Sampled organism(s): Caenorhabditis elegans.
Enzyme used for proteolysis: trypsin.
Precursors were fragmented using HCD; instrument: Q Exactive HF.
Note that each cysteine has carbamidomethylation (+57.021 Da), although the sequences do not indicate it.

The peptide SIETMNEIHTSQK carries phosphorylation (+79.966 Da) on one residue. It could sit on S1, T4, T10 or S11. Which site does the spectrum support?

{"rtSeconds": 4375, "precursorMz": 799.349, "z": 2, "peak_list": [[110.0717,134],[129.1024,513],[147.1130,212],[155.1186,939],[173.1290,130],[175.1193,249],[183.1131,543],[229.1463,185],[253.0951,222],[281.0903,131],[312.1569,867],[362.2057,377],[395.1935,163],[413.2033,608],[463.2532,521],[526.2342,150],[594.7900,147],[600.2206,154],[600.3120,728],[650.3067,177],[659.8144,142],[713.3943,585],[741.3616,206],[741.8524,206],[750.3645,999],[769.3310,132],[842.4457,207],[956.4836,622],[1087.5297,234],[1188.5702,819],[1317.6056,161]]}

The assignment to S1 agrees with y10++ at 594.7900, y10 at 1188.5702 and y11 at 1317.6056, while the assignment to T4 does not. There is a fit between y5 at 600.3120, y8 at 956.4836 and y10 at 1188.5702 and S1, and none between y5 at 600.3120, y8 at 956.4836 and y10 at 1188.5702 and T10. For y5 at 600.3120, y8 at 956.4836 and y10 at 1188.5702, S1 gives a match and placement on S11 gives none. The modification lies on S1, hence S[Phospho]IETMNEIHTSQK.

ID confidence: 99%
Peak assignments:
mz,ion
110.0717,immonium H
129.1024,y1-H2O
147.1130,y1
183.1131,b2-H3PO4
253.0951,a2
281.0903,b2
312.1569,b3-H3PO4
362.2057,y3
413.2033,b4-H3PO4
463.2532,y4
594.7900,y10++
600.3120,y5
650.3067,y11-H2O++
713.3943,y6
750.3645,prec-H3PO4++
842.4457,y7
956.4836,y8
1087.5297,y9
1188.5702,y10
1317.6056,y11